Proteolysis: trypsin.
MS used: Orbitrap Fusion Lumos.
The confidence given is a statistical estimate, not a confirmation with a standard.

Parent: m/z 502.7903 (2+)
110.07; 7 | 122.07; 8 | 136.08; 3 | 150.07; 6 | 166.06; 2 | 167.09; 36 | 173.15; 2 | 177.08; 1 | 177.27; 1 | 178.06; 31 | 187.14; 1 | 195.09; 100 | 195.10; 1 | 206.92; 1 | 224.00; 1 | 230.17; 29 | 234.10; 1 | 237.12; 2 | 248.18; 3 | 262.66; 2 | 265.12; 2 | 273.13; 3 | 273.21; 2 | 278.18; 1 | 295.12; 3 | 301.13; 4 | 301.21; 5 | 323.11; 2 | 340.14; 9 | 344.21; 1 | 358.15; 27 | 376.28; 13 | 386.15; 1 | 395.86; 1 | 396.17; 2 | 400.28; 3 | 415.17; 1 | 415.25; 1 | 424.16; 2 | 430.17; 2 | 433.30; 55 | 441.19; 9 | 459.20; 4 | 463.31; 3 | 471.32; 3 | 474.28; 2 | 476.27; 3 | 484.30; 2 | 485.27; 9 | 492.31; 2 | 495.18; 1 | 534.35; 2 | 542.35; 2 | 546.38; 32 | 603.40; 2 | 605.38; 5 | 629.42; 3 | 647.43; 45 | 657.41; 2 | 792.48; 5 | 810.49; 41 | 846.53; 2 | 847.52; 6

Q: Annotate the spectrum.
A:
110.07 imm. H
136.08 imm. Y
167.09 a(2)
177.08 b(2)-H2O
195.09 b(2)
230.17 intact tag
237.12 YT-CO internal
265.12 YT internal
273.13 HY-CO internal
301.13 HY internal
340.14 b(3)-H2O
358.15 b(3)
376.28 y(1)
433.30 y(2)
441.19 b(4)-H2O
459.20 b(4)
474.28 y(6) 2+
546.38 y(3)
629.42 y(4)-H2O
647.43 y(4)
792.48 y(5)-H2O
810.49 y(5)

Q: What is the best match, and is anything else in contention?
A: GHYTIGK[+229.1629] [very high, 99%]

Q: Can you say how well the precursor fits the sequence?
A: theoretical_mz=502.7900; error=+0.7 ppm.